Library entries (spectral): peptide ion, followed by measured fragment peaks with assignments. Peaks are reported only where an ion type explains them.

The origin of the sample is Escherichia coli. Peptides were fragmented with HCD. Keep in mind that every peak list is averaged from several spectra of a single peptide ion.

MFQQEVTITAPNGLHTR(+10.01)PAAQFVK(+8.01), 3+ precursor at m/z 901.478
101.071 = 849 "Imm-Q"; 104.053 = 250 "Imm-M"; 110.071 = 360 "Imm-H"; 120.081 = 999 "Imm-F"; 137.116 = 371 "y1-H2O"; 155.126 = 330 "y1"; 251.120 = 758 "a2"; 254.195 = 175 "y2"
269.124 = 187 "int. PNG"; 279.115 = 227 "b2"; 298.175 = 334 "int. TIT-H2O"; 316.186 = 185 "int. TIT"; 357.175 = 142 "int. QEV"; 368.155 = 177 "int. QQE-H2O"; 386.165 = 145 "int. QQE"; 401.263 = 146 "y3"
404.192 = 117 "int. FQQ"; 407.174 = 243 "b3"; 671.888 = 318 "y12(2+)"; 768.449 = 156 "y7"; 768.922 = 126 "y14-NH3(2+)"; 777.431 = 234 "y14(2+)"; 777.932 = 404 "y14(2+)+i"; 812.952 = 129 "y15(2+)"
863.476 = 165 "y16(2+)"; 1035.606 = 154 "y9"; 1172.663 = 211 "y10"; 1342.767 = 188 "y12"; 1553.863 = 405 "y14"
P(correct): 0.99

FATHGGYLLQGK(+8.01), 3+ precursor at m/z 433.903
101.071 = 46 "Imm-Q"; 110.071 = 322 "Imm-H"; 120.081 = 999 "Imm-F"; 136.075 = 176 "Imm-Y"; 137.116 = 205 "y1-H2O"; 155.127 = 91 "y1"; 167.092 = 37 "int. HG-CO"; 186.087 = 40 "int. QG"
191.117 = 37 "a2"; 194.137 = 32 "y2-H2O"; 195.087 = 70 "int. HG"; 211.118 = 15 "int. TH-CO"; 212.148 = 131 "y2"; 221.103 = 16 "int. TH-H2O"; 239.113 = 49 "int. TH"; 242.149 = 39 "int. LQ"
252.109 = 26 "int. HGG"; 278.112 = 43 "int. GGY"; 322.196 = 65 "y3-H2O"; 323.180 = 120 "y3-NH3"; 340.206 = 42 "y3"; 391.196 = 24 "int. GGYL"; 415.171 = 28 "int. HGGY"; 453.290 = 46 "y4"
571.262 = 19 "b6"; 843.479 = 22 "y8"
P(correct): 0.99